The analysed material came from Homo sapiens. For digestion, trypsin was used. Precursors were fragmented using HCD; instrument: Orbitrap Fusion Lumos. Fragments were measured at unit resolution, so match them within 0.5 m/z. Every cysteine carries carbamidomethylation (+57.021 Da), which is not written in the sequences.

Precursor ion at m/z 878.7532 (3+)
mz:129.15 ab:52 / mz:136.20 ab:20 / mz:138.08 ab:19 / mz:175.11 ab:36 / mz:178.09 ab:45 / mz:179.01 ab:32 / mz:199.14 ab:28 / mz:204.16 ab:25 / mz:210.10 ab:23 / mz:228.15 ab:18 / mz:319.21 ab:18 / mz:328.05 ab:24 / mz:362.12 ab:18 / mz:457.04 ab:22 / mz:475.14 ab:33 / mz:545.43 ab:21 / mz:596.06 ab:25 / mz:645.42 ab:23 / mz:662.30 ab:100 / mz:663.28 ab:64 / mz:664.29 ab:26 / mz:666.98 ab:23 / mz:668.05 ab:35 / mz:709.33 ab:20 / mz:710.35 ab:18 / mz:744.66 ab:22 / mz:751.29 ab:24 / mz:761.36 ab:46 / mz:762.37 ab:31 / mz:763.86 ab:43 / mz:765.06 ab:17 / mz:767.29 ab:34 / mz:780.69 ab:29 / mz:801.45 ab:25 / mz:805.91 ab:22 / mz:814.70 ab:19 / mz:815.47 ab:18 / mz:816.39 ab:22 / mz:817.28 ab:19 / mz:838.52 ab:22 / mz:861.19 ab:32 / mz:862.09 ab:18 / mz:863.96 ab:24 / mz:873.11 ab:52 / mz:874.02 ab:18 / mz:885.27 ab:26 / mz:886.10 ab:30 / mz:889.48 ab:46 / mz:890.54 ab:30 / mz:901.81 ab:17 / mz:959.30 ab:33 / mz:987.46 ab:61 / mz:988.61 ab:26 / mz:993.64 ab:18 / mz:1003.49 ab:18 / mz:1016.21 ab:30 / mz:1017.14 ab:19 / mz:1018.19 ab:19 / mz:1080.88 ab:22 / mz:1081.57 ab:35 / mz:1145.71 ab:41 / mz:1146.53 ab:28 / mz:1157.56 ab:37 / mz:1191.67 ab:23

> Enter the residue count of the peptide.
22 amino acid residues.

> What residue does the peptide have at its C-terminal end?
Arginine, symbol R.

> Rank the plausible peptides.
{"DTEEEDFHVDQVTTVKVPMMKR": "very high"}

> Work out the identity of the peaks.
175.11 (y1) | 199.14 (b2-H2O) | 328.05 (b3-H2O) | 457.04 (b4-H2O) | 475.14 (b4) | 545.43 (y9²⁺) | 596.06 (y10²⁺) | 645.42 (y11²⁺) | 662.30 (y5) | 709.33 (y12²⁺) | 761.36 (y6) | 763.86 (y19³⁺) | 767.29 (y13²⁺) | 816.39 (y14²⁺) | 885.27 (y15²⁺) | 889.48 (y7) | 890.54 (y7 M+1) | 1016.21 (y17²⁺) | 1080.88 (y18²⁺) | 1157.56 (b20-H2O²⁺)

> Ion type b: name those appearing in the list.
b4.